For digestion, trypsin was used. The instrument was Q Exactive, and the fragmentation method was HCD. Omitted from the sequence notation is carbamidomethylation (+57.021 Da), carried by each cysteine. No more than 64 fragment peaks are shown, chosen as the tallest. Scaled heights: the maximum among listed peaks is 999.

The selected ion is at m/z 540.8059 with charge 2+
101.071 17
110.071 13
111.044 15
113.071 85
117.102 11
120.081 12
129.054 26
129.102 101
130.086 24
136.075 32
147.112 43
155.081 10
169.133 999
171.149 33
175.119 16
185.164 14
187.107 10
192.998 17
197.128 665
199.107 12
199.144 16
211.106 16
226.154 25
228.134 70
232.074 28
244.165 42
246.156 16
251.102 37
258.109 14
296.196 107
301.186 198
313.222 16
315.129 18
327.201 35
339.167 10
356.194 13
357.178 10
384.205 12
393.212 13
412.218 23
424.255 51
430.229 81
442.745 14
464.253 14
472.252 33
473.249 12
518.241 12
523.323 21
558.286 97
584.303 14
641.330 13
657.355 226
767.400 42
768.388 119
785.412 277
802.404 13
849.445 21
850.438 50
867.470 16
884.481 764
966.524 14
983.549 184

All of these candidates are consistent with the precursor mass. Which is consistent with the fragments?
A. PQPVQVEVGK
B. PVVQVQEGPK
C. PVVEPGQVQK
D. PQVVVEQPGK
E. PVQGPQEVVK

Answer: B

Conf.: near certain, 99%
Fragment ions: 147.112 [y1], 244.165 [y2], 301.186 [y3], 430.229 [y4], 558.286 [y5], 657.355 [y6], 785.412 [y7], 393.212 [y7^2], 884.481 [y8], 442.745 [y8^2], 983.549 [y9], 197.128 [b2], 296.196 [b3], 424.255 [b4], 523.323 [b5], 129.102 [y1-H2O], 130.086 [y1-NH3], 226.154 [y2-H2O], 412.218 [y4-H2O], 767.400 [y7-H2O], 768.388 [y7-NH3], 384.205 [y7-H2O^2], 966.524 [y9-NH3], 169.133 [a2], 155.081 [int. GP], 171.149 [int. VV-CO], 199.144 [int. VV], 228.134 [int. VQ], 258.109 [int. QE], 315.129 [int. QEG], 327.201 [int. VVQ], 339.167 [int. VQE-H2O], 356.194 [int. QVQ], 357.178 [int. VQE], 101.071 [immonium Q]